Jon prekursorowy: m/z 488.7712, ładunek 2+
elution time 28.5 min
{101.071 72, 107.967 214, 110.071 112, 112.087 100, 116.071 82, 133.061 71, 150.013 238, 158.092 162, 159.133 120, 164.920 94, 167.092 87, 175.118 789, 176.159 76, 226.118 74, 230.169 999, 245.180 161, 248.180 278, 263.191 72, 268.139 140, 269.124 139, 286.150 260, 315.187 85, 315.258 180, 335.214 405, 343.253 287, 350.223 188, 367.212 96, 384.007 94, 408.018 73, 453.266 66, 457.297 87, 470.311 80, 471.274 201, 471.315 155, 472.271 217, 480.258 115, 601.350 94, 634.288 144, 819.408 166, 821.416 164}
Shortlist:
1) [TMT6plex]-INGSSNR - 50%
2) [TMT6plex]-LNGSNSR - 40%
Neutral mass: 975.528 Da
Fragment annotation (best match):
y1	175.118
y6	634.288
b1	343.253
b2	457.297
b4	601.350
y1-NH3	158.092
a1	315.258
p-NH3++	480.258
imm. R-NH3	112.087
intact tag	230.169

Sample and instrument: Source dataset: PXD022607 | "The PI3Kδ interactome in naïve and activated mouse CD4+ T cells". Source organism: Mus musculus. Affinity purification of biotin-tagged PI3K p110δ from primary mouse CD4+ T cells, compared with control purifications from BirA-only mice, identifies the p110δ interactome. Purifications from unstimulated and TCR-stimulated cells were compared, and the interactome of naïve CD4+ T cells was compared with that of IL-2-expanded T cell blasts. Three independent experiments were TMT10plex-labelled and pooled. Digestion enzyme: trypsin. The fragmentation method was HCD, and the measurements were made on Q Exactive Plus.